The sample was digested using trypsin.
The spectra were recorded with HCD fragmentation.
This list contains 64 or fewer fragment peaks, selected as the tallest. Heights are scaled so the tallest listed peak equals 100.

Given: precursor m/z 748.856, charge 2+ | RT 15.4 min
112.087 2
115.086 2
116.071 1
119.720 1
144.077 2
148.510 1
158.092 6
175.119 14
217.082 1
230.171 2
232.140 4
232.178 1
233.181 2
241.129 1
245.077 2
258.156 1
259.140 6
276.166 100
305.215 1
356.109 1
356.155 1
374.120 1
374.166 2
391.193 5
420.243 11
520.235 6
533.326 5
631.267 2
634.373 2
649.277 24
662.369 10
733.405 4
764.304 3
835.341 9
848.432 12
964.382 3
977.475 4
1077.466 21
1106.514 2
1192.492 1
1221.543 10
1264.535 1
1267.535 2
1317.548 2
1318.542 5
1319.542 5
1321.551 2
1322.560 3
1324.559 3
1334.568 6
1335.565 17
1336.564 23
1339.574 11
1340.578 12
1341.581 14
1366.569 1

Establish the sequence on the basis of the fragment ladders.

At charge 2+, a precursor m/z of 748.856 gives a neutral mass of 1495.697 Da.

Here is the y series, read from the C-terminus and starting from water plus a proton (19.018):
y1 175.119: +156.101 = R
y2 276.166: +101.047 = T
y3 391.193: +115.027 = D
y4 520.235: +129.042 = E
y5 649.277: +129.042 = E
y6 764.304: +115.027 = D
y7 835.341: +71.037 = A
y8 964.382: +129.041 = E
y9 1077.466: +113.084 = L/I
Subtracting the last y ion from MH+: 419.24 = D with the terminal +304.21

Series: b; read from: N-terminus; start: a proton (1.007):
b1 420.243: +419.236 = D with the terminal +304.21
b2 533.326: +113.083 = L/I
b3 662.369: +129.043 = E
b4 733.405: +71.036 = A
b5 848.432: +115.027 = D
b6 977.475: +129.043 = E
b7 1106.514: +129.039 = E
b8 1221.543: +115.029 = D
How far from the last b ion to MH+ minus water? 257.15 = a gap that could be R + T

The peptide comes out as (tmtpro)-DLEADEEDTR, calculated mass 1495.696 Da. Caveat: nothing in these steps tells L from I.

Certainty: 99%
Interpreted peaks: 112.087 (R-NH3 immonium), 158.092 (y1-NH3), 175.119 (y1), 217.082 (int DT), 245.077 (int DE), 258.156 (y2-H2O), 259.140 (y2-NH3), 276.166 (y2), 305.215 (whole tag), 356.109 (int DEE-H2O), 374.120 (int DEE), 374.166 (y3-NH3), 391.193 (y3), 420.243 (b1), 520.235 (y4), 533.326 (b2), 631.267 (y5-H2O), 634.373 (a3), 649.277 (y5), 662.369 (b3), 733.405 (b4), 764.304 (y6), 835.341 (y7), 848.432 (b5), 964.382 (y8), 977.475 (b6), 1077.466 (y9), 1106.514 (b7), 1221.543 (b8)